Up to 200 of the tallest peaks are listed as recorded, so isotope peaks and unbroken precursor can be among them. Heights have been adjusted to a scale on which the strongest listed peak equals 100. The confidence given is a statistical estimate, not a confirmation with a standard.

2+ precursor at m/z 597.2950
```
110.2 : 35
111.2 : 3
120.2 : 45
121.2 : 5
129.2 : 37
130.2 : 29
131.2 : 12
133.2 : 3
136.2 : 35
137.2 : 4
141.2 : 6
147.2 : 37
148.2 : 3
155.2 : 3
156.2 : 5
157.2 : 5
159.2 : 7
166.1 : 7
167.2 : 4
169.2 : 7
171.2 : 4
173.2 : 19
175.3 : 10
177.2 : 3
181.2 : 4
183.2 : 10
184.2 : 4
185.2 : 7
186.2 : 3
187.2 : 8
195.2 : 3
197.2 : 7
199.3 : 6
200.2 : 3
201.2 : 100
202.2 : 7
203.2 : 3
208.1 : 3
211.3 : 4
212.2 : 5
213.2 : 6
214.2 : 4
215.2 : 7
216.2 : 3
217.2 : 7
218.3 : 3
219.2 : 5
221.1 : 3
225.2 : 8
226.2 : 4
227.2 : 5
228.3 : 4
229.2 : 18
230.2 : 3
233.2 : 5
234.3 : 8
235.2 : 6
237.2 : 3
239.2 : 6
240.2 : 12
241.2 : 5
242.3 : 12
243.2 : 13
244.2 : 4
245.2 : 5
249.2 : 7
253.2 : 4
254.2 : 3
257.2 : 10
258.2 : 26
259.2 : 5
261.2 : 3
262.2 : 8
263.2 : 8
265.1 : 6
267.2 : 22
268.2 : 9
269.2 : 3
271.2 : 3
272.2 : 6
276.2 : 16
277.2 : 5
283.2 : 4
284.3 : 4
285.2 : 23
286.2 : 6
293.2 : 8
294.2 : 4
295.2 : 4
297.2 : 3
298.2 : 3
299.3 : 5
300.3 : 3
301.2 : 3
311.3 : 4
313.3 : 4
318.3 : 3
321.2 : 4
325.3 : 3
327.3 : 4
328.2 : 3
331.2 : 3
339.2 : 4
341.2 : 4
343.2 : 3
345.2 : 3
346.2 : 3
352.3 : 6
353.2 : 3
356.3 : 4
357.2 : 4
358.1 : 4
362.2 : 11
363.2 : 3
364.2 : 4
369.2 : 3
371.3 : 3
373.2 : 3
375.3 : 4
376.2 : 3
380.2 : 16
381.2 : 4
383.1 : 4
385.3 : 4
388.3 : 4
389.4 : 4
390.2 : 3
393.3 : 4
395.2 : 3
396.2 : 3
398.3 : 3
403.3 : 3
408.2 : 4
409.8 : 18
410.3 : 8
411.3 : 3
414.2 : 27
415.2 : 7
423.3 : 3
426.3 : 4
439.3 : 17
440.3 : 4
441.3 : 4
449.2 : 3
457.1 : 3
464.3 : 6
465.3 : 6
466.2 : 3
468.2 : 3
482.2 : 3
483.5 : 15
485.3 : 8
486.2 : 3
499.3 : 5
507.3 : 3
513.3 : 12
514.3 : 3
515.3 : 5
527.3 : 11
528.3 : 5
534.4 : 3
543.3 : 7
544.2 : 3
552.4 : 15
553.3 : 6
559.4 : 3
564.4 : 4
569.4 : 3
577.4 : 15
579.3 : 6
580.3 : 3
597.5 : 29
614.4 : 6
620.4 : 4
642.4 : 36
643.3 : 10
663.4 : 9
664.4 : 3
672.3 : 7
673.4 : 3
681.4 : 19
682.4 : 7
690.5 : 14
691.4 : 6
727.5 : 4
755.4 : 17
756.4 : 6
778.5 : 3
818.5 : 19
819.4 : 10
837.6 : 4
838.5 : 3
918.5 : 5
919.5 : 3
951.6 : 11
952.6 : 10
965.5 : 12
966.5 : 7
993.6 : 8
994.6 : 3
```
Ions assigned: 147.2 y1+; 276.2 y2+; 439.3 y3+; 552.4 y4+; 681.4 y5+; 818.5 y6+; 409.8 y6++; 965.5 y7+; 483.5 y7++; 229.2 b2+; 513.3 b4+; 257.2 b4++; 642.4 b5+; 755.4 b6+; 918.5 b7+; 129.2 y1-H2O+; 258.2 y2-H2O+; 663.4 y5-H2O+; 201.2 a2+; 110.2 immonium H; 120.2 immonium F; 136.2 immonium Y; 440.3 y3+ M+1; 514.3 b4+ M+1; 553.3 y4+ M+1; 643.3 b5+ M+1; 682.4 y5+ M+1; 756.4 b6+ M+1; 819.4 y6+ M+1; 919.5 b7+ M+1; 966.5 y7+ M+1
Candidate: DIFHEIYEK
P(correct): 99%
Elemental formula: C56H80N12O17; Monoisotopic mass: 1192.5764 Da; Bonds covered: 7 of 8; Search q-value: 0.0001; Measured neutral mass: 1192.575 Da; Residues the ladder does not order: D1-I2

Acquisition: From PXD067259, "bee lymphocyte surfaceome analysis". The analysed material came from Apis mellifera. Recorded for this sample: material: hemocytes; extract: cell-surface tryptic shaving peptides. Protease for the digest: trypsin. Recorded with HCD fragmentation (instrument: Orbitrap Exploris 240). Fragment masses are of low resolution, good to about 0.5 m/z.